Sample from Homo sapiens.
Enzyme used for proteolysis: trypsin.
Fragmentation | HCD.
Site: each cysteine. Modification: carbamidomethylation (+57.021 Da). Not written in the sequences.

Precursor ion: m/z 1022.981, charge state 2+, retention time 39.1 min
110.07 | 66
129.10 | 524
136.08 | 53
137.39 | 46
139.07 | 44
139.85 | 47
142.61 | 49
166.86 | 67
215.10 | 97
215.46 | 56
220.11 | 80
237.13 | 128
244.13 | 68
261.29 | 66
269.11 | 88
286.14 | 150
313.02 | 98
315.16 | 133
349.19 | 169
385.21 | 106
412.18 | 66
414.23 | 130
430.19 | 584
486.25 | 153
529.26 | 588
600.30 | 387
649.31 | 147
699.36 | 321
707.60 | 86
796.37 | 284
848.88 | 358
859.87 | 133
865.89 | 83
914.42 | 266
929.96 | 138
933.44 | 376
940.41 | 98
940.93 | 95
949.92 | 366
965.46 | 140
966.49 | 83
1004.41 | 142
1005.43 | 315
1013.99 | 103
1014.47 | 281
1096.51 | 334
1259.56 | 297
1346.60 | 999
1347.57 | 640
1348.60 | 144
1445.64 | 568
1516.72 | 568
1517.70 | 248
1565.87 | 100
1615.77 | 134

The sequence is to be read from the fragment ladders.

Converting the precursor at m/z 1022.981 (2+) to neutral mass gives 2043.947 Da.

y ladder as read from the C-terminus, with water plus a proton (19.018) as the base:
y 349.19: +330.17 = residues not identified by this step
y 486.25: +137.06 = H
y 649.31: +163.06 = Y
y 796.37: +147.06 = F
y 933.44: +137.07 = H
y 1096.51: +163.07 = Y
y 1259.56: +163.05 = Y
y 1346.60: +87.04 = S
y 1516.72: +170.12 = perhaps A + V, or G + L/I (order unknown)
y 1615.77: +99.05 = V
Remaining mass between the last y ion and MH+: 429.18 = residues not identified by this step

b ladder, starting at 1.007 for a proton, read from the N-terminus:
b 315.16: +314.15 = perhaps Q + W (order unknown)
b 430.19: +115.03 = D
b 529.26: +99.07 = V
b 600.30: +71.04 = A
b 699.36: +99.06 = V

These steps get as far as {314.15}DVAVSYYHFYH{330.17}, leaving the gaps open.

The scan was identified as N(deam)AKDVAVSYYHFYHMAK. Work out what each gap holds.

N(deam)AK accounts for the 314.15 gap (calc. 314.159).
MAK accounts for the 330.17 gap (calc. 330.173).
Its calculated mass is 2043.951 Da, and the precursor gives 2043.947.

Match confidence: very strong, 99%
Fragment ions:
- 349.19: y3
- 486.25: y4
- 649.31: y5
- 796.37: y6
- 933.44: y7
- 1096.51: y8
- 1259.56: y9
- 1346.60: y10
- 1445.64: y11
- 1516.72: y12
- 1615.77: y13
- 865.89: y14^2+
- 929.96: y15^2+
- 965.46: y16^2+
- 315.16: b3
- 430.19: b4
- 529.26: b5
- 600.30: b6
- 699.36: b7
- 848.88: b14^2+
- 914.42: b15^2+
- 949.92: b16^2+
- 129.10: y1-H2O
- 412.18: b4-H2O
- 940.93: b16-H2O^2+
- 1013.99: precursor-H2O^2+
- 1014.47: precursor-NH3^2+
- 215.10: internal DV
- 244.13: internal KD
- 269.11: internal HM
- 286.14: internal DVA
- 385.21: internal DVAV
- 414.23: internal AKDV
- 110.07: imm(H)
- 136.08: imm(Y)